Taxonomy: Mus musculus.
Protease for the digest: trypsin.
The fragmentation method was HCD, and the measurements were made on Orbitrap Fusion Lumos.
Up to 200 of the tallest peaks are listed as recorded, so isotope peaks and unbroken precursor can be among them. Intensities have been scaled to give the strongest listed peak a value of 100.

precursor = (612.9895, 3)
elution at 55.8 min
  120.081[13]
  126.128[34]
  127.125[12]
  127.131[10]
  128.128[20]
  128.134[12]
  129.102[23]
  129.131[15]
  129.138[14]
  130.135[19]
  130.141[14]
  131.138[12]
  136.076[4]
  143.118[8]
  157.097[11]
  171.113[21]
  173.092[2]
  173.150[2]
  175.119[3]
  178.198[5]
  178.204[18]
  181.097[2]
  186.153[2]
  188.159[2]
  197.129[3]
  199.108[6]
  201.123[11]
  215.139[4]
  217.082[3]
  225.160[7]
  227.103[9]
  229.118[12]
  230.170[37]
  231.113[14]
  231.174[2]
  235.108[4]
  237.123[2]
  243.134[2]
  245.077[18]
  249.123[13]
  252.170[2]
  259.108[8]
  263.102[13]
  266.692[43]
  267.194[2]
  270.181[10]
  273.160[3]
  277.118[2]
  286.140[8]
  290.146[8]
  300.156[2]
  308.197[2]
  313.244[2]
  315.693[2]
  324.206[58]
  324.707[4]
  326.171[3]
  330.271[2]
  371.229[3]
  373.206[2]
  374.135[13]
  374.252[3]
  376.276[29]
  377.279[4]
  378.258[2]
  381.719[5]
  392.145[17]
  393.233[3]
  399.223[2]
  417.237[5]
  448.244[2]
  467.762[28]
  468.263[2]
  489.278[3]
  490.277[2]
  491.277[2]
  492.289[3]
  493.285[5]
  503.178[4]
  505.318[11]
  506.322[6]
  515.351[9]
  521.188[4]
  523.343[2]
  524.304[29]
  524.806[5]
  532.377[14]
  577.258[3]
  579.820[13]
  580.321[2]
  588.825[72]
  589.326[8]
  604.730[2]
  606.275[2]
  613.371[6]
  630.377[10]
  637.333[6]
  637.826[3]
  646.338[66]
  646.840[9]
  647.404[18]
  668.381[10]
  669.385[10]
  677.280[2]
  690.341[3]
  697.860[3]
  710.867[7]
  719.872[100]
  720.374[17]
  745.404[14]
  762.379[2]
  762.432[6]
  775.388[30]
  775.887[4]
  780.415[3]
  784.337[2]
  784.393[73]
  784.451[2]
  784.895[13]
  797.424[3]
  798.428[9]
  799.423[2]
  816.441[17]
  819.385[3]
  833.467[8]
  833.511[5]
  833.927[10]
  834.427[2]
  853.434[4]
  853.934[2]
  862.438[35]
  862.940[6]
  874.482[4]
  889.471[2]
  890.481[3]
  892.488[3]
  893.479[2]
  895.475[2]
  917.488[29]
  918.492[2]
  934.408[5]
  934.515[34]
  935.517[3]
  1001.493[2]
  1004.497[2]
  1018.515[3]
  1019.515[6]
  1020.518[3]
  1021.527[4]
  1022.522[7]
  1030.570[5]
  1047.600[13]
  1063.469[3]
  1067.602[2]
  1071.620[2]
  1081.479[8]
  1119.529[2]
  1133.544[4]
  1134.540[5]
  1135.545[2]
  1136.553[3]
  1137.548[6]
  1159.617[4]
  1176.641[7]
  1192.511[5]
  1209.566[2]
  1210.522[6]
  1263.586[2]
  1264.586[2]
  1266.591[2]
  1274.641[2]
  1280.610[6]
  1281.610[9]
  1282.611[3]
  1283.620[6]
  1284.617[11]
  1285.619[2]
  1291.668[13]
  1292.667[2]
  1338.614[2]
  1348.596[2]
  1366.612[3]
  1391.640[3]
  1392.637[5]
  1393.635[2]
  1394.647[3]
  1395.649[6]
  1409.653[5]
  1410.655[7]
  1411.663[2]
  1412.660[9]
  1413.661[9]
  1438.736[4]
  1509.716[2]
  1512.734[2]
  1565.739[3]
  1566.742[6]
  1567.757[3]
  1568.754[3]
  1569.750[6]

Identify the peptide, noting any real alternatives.
  LGVEFDEITADDRK[+229.1629]: almost certain, 99%

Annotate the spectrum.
{"376.28": "y1", "532.38": "y2", "266.69": "y2(2+)", "647.40": "y3", "324.21": "y3(2+)", "762.43": "y4", "381.72": "y4(2+)", "833.47": "y5", "417.24": "y5(2+)", "934.52": "y6", "467.76": "y6(2+)", "1047.60": "y7", "524.30": "y7(2+)", "1176.64": "y8", "588.83": "y8(2+)", "1291.67": "y9", "646.34": "y9(2+)", "1438.74": "y10", "719.87": "y10(2+)", "784.39": "y11(2+)", "833.93": "y12(2+)", "862.44": "y13(2+)", "171.11": "b2", "270.18": "b3", "399.22": "b4", "1004.50": "b9", "515.35": "y2-NH3", "630.38": "y3-NH3", "315.69": "y3-NH3(2+)", "745.40": "y4-NH3", "373.21": "y4-NH3(2+)", "816.44": "y5-NH3", "917.49": "y6-NH3", "1030.57": "y7-NH3", "1159.62": "y8-NH3", "579.82": "y8-H2O(2+)", "1274.64": "y9-NH3", "637.33": "y9-H2O(2+)", "637.83": "y9-NH3(2+)", "710.87": "y10-H2O(2+)", "775.39": "y11-H2O(2+)", "853.43": "y13-H2O(2+)", "252.17": "b3-H2O", "143.12": "a2", "371.23": "a4", "129.10": "int. GV-CO", "157.10": "int. GV", "173.09": "int. TA", "197.13": "int. IT-H2O", "201.12": "int. VE-CO", "215.14": "int. IT", "217.08": "int. DE-CO", "229.12": "int. VE", "235.11": "int. FD-CO", "243.13": "int. EI", "245.08": "int. DE", "249.12": "int. EF-CO", "259.11": "int. EF-H2O", "263.10": "int. FD", "277.12": "int. EF", "286.14": "int. GVE", "374.14": "int. EFD-H2O", "392.15": "int. EFD", "521.19": "int. EFDE", "120.08": "imm(F)", "230.17": "intact tag", "126.13": "reporter", "127.13": "reporter", "127.13": "reporter", "128.13": "reporter", "128.13": "reporter", "129.13": "reporter", "129.14": "reporter", "130.14": "reporter", "130.14": "reporter", "131.14": "reporter", "231.17": "intact tag M+1", "267.19": "y2(2+) M+1", "324.71": "y3(2+) M+1", "377.28": "y1 M+1", "468.26": "y6(2+) M+1", "524.81": "y7(2+) M+1", "580.32": "y8-H2O(2+) M+1", "589.33": "y8(2+) M+1", "646.84": "y9(2+) M+1", "720.37": "y10(2+) M+1", "775.89": "y11-H2O(2+) M+1", "784.90": "y11(2+) M+1", "834.43": "y12(2+) M+1", "853.93": "y13-H2O(2+) M+1", "862.94": "y13(2+) M+1", "918.49": "y6-NH3 M+1", "935.52": "y6 M+1", "1292.67": "y9 M+1"}